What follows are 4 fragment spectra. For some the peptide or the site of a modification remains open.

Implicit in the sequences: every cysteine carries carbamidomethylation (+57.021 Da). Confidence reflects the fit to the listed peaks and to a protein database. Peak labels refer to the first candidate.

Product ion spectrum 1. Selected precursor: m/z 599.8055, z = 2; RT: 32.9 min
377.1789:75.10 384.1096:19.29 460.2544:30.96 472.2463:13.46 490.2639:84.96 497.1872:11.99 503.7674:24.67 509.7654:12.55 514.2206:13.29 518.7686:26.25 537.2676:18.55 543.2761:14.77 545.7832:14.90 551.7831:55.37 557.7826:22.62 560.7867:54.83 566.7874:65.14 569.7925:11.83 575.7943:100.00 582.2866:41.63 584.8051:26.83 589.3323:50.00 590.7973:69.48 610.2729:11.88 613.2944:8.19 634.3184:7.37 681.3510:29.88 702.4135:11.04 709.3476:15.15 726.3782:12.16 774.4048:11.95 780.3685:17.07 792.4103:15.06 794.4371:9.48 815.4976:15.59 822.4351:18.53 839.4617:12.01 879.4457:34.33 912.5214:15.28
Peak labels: no assignments
Best candidate: no confident match

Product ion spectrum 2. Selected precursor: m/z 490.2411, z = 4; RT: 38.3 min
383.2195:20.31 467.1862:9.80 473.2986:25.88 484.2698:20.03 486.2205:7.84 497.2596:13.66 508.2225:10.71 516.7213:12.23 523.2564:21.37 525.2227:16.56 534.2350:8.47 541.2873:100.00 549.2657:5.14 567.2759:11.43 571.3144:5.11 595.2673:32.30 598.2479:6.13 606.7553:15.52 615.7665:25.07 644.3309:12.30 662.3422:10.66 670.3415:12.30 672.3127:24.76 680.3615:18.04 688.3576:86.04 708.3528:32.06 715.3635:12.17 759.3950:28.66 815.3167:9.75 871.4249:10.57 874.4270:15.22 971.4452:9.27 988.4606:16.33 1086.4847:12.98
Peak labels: 383.2195 y3, 484.2698 y4, 541.2873 y5, 688.3576 y6, 759.3950 y7, 874.4270 y8, 988.4606 y9, 595.2673 b6, 708.3528 b7, 871.4249 b8, 670.3415 y6-H2O, 971.4452 y9-NH3, 486.2205 y9-NH3++, 567.2759 a6, 680.3615 a7
Best candidate: LASLADLYVNDAFGTAHR + an aluminium ion in place of three protons (+23.958 Da) (site open)
Certainty: 90%
Could also be: none in contention

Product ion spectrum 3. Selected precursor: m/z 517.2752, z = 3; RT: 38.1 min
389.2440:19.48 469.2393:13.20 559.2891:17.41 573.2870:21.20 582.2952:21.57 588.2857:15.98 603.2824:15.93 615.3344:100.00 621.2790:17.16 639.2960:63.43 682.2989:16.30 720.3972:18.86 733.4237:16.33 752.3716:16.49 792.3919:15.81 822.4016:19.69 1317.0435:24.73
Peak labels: 389.2440 y3, 639.2960 y5, 752.3716 y6, 582.2952 y10++, 621.2790 y5-H2O, 573.2870 y10-H2O++
Best candidate: SSVLPNSIIPELEK with an aluminium ion in place of three protons (+23.958 Da) (unlocalised)
Certainty: 40%
Could also be: none in contention

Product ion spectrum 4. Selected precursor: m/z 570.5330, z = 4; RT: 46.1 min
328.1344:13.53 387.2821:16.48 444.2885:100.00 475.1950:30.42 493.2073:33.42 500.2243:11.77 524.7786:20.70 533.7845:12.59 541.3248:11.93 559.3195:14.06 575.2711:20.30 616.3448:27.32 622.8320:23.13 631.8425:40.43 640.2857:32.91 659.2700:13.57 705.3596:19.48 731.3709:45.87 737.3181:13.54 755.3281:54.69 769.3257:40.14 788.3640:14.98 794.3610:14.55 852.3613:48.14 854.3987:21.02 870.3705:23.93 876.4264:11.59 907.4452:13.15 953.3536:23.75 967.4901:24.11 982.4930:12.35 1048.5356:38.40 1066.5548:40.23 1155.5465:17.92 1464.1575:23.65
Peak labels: 444.2885 y4, 559.3195 y5, 616.3448 y6, 755.3281 y7, 854.3987 y8, 967.4901 y9, 1066.5548 y10, 533.7845 y10++, 631.8425 y12++, 705.3596 y13++, 493.2073 b4, 640.2857 b5, 769.3257 b6, 870.3705 b7, 737.3181 y7-H2O, 1048.5356 y10-H2O, 524.7786 y10-H2O++, 622.8320 y12-H2O++, 328.1344 b3-H2O, 475.1950 b4-H2O, 852.3613 b7-H2O
Best candidate: M[+15.9949]PTFFETFPVVLVDGDGIVR with an aluminium ion in place of three protons (+23.958 Da) (unlocalised)
Certainty: 85%
Could also be: none in contention
Protein's organism: Arabidopsis thaliana

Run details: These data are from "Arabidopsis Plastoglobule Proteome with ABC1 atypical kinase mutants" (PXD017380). Taxonomy: Arabidopsis thaliana. Proteins were cut into peptides with trypsin. These spectra were measured on Q Exactive.